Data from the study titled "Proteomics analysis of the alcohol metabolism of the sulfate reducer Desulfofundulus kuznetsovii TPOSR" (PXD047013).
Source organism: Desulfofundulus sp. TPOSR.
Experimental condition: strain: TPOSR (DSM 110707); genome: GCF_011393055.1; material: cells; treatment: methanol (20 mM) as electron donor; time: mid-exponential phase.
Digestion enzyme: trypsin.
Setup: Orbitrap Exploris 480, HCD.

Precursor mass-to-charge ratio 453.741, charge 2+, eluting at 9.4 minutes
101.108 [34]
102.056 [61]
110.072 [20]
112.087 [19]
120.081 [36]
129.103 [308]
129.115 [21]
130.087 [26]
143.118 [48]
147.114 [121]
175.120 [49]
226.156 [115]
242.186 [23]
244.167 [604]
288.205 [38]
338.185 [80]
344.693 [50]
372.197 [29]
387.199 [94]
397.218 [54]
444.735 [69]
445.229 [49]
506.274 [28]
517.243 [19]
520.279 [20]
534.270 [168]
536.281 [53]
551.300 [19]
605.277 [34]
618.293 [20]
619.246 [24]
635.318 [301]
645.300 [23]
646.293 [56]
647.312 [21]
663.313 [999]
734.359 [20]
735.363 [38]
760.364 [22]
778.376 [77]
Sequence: RTEFEPK (strong)
PTMs: none | Chemical formula: C40H63N11O13 | Share of listed intensity explained: 82% | Source protein: Methyl-viologen-reducing hydrogenase, delta subunit (SAMN02745219_00972, A0A1M6DMM7) | Observed mass: 905.467 Da
Marked peaks:
147.11 y1
244.17 y2
520.28 y4
387.20 b3
534.27 b4
663.31 b5
760.36 b6
129.10 y1-H2O
130.09 y1-NH3
226.16 y2-H2O
517.24 b4-NH3
645.30 b5-H2O
646.29 b5-NH3
129.12 a1
506.27 a4
635.32 a5
444.74 precursor-H2O²⁺
445.23 precursor-NH3²⁺
101.11 imm. K
102.06 imm. E
112.09 imm. R-NH3
120.08 imm. F